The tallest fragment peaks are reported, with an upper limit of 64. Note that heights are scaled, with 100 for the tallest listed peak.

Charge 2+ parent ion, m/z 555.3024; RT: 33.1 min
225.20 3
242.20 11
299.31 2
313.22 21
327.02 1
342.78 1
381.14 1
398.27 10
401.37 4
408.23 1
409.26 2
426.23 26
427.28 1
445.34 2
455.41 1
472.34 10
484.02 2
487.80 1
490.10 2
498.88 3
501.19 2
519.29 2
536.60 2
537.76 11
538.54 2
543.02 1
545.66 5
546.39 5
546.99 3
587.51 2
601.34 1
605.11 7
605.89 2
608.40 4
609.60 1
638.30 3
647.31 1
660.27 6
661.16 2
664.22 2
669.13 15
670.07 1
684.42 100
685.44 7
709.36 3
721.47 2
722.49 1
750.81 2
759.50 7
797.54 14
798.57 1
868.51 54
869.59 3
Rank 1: IQALPDAPER
Confidence in the match: confident, 99%
Molecular formula: C48H80N14O16 | Theoretical neutral mass: 1108.5877 Da | Explained intensity: 74% | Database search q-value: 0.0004 | Precursor neutral mass: 1108.590 Da
Annotated peaks:
| m/z | ion |
|---|---|
| 401.37 | y3 |
| 472.34 | y4 |
| 684.42 | y6 |
| 797.54 | y7 |
| 868.51 | y8 |
| 498.88 | y9++ |
| 242.20 | b2 |
| 313.22 | b3 |
| 426.23 | b4 |
| 638.30 | b6 |
| 709.36 | b7 |
| 225.20 | b2-NH3 |
| 409.26 | b4-NH3 |
| 398.27 | a4 |
| 546.39 | precursor-H2O++ |
| 427.28 | b4 iso1 |
| 685.44 | y6 iso1 |
| 798.57 | y7 iso1 |
| 869.59 | y8 iso1 |

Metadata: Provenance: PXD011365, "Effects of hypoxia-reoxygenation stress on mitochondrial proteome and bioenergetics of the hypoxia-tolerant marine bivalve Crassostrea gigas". Species sampled: Magallana gigas. Experimental condition: material: gill mitochondria. Enzyme: trypsin. Ion dissociation was performed by CID. Fragment masses are of low resolution, good to about 0.5 m/z.